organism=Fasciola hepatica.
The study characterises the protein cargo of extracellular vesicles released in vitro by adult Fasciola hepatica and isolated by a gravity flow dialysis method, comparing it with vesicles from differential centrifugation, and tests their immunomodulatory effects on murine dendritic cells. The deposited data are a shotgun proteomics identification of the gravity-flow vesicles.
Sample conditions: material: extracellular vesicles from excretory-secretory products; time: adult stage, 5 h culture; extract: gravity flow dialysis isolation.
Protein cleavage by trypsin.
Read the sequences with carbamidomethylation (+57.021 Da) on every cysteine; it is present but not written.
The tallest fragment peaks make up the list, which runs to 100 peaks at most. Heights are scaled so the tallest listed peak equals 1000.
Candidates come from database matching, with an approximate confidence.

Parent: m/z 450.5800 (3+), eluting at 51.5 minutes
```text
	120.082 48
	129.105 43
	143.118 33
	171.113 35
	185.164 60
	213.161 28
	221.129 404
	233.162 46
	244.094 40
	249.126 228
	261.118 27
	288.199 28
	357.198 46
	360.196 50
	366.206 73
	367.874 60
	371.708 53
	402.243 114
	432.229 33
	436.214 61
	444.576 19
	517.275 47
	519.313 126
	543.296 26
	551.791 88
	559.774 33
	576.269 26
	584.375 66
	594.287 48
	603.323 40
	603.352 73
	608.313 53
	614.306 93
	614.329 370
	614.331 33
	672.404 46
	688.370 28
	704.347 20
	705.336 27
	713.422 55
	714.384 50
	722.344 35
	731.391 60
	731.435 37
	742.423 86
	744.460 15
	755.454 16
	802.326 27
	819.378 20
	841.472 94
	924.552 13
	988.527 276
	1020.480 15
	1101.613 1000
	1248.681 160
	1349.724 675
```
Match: TFIM(+15.99)VKPDGVAR 99%
Elemental formula: C60H100N16O17S
Monoisotopic mass: 1348.7173 Da
Error: +0.6 ppm
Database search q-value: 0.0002
From protein: Nucleoside diphosphate kinase (D915_008547, A0A2H1BY32)
Protein positions: 7-18
Precursor neutral mass: 1348.718 Da
Fragment matches: 402.243 -> y4, 517.275 -> y5, 614.329 -> y6, 742.423 -> y7, 988.527 -> y9, 1101.613 -> y10, 367.874 -> y10+++, 1248.681 -> y11, 249.126 -> b2, 608.313 -> b5, 360.196 -> b6-NH3++, 221.129 -> a2, 444.576 -> precursor-H2O+++, 1349.724 -> precursor, 143.118 -> int VA-CO, 171.113 -> int VA, 120.082 -> immonium F